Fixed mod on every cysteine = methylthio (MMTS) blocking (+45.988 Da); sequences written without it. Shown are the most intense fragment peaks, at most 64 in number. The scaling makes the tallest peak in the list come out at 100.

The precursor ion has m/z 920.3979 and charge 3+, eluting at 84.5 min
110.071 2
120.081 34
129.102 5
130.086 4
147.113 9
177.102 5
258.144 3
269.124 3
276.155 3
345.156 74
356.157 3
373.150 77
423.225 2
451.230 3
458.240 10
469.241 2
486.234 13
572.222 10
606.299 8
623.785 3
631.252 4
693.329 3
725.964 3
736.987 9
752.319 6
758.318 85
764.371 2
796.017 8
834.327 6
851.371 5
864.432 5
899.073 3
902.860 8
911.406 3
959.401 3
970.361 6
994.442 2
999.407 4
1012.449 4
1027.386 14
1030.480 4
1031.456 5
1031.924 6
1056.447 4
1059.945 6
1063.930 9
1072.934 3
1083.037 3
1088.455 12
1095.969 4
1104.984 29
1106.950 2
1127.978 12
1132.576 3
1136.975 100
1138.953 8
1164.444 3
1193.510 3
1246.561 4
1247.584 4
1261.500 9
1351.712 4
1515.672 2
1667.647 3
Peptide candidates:
* QGGFLPGGGSLHSAMTPHGPDADCFEK (90%)
Calculated monoisotopic mass: 2758.1938 Da
Error: -7.9 ppm
Matched intensity: 30%
Bonds covered: 8 of 26
Matched peaks: 110.071 [immonium H] | 120.081 [immonium F] | 129.102 [y1-H2O] | 130.086 [y1-NH3] | 147.113 [y1] | 258.144 [y2-H2O] | 269.124 [internal PGGG] | 276.155 [y2] | 356.157 [internal PGGGS] | 373.150 [b4-NH3] | 423.225 [y3] | 469.241 [internal PGGGSL] | 486.234 [b5-NH3] | 572.222 [y4] | 631.252 [y11++] | 970.361 [y8] | 1027.386 [y9] | 1164.444 [y10] | 1261.500 [y11]

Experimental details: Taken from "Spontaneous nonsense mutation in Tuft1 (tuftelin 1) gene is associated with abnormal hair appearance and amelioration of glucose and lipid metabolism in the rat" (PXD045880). Origin (species): Rattus norvegicus. Recorded for this sample: strain: BXH6 recombinant inbred; material: liver; genotype: Tuft1 nonsense mutant. Proteolysis: trypsin. The peptide ions were fragmented by HCD; the mass spectrometer was Orbitrap Exploris 480.